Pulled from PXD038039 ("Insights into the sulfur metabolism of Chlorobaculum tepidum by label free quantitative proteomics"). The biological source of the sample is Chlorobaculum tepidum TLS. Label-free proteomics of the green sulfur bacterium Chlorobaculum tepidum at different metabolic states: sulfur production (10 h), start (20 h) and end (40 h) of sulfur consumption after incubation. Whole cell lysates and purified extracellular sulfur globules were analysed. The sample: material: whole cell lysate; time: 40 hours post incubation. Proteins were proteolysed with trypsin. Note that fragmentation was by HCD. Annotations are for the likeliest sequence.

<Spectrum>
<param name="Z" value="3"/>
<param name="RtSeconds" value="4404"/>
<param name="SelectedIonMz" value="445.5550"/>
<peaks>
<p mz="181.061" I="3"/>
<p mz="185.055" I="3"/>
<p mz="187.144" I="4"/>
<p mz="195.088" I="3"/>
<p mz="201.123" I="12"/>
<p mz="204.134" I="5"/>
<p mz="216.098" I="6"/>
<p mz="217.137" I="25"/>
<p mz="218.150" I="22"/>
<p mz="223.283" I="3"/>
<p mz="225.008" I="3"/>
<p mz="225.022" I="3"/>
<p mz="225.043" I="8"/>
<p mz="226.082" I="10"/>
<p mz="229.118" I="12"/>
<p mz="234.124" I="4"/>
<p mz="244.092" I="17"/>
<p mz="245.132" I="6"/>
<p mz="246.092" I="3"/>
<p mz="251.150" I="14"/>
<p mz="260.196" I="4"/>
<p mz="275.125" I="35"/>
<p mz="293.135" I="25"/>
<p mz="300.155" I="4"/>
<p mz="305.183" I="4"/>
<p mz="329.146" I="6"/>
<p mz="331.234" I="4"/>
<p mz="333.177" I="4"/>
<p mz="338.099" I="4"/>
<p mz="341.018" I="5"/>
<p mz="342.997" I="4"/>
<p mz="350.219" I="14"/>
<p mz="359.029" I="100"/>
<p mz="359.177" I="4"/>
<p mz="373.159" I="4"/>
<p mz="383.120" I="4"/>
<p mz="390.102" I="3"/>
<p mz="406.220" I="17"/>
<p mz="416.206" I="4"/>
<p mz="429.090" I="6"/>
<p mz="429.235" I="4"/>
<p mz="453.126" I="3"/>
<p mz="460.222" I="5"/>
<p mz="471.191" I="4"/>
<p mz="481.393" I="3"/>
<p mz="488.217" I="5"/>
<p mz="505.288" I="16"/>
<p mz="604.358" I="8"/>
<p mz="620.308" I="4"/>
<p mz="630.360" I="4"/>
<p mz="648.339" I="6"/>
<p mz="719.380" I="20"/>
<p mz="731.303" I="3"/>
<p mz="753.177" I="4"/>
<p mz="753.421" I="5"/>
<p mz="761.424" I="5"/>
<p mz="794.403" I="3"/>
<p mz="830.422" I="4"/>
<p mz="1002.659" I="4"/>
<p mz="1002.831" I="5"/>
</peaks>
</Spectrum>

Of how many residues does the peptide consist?
11 amino acid residues.

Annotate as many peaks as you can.
a2	217.137
b2	245.132
y2-H2O	275.125
y2	293.135
int. VIH	350.219
b3	359.177
y3	406.220
a4	460.222
b4-NH3	471.191
b4	488.217
y4	505.288
y5	604.358
y6	719.380
b6	731.303
y7-NH3	830.422

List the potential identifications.
LMNEQDVVIHH
Reliability: 99%
Competing matches: none in contention